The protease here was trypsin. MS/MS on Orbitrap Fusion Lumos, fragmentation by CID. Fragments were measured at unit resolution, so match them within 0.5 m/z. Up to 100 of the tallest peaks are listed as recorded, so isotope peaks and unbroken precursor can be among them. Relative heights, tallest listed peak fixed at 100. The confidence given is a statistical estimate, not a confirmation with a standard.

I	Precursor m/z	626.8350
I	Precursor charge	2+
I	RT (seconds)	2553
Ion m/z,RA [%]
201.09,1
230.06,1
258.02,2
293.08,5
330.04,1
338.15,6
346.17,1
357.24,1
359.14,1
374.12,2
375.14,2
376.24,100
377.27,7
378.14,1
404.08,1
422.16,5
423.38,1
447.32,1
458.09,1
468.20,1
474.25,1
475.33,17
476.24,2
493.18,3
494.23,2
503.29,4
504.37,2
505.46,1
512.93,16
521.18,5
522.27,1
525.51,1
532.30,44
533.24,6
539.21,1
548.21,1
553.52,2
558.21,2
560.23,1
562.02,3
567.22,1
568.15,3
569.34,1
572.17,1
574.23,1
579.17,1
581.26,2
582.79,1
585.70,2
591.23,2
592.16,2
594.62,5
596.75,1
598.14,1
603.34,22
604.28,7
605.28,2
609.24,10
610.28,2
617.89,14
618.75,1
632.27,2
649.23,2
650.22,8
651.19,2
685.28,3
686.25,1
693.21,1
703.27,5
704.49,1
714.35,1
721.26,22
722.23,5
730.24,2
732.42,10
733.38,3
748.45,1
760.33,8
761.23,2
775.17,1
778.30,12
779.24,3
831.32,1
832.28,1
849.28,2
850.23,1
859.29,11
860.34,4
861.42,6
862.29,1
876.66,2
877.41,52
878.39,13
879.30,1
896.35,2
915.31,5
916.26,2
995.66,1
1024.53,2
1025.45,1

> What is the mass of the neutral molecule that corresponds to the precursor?
In daltons, 1251.655, from (m/z − 1.00728) × 2.

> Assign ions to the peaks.
* 376.24 = y1
* 475.33 = y2
* 532.30 = y3
* 603.34 = y4
* 732.42 = y5
* 861.42 = y6
* 1024.53 = y7
* 512.93 = y7++
* 521.18 = b4
* 650.22 = b5
* 721.26 = b6
* 778.30 = b7
* 877.41 = b8
* 503.29 = b4-H2O
* 703.27 = b6-H2O
* 760.33 = b7-H2O
* 859.29 = b8-H2O
* 493.18 = a4
* 617.89 = precursor-H2O++
* 377.27 = y1 iso1
* 476.24 = y2 iso1
* 504.37 = b4-H2O iso1
* 522.27 = b4 iso1
* 533.24 = y3 iso1
* 604.28 = y4 iso1
* 651.19 = b5 iso1
* 722.23 = b6 iso1
* 733.38 = y5 iso1
* 761.23 = b7-H2O iso1
* 779.24 = b7 iso1
* 862.29 = y6 iso1
* 878.39 = b8 iso1
* 1025.45 = y7 iso1

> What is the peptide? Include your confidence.
EVYEEAGVK(tmt) - 99%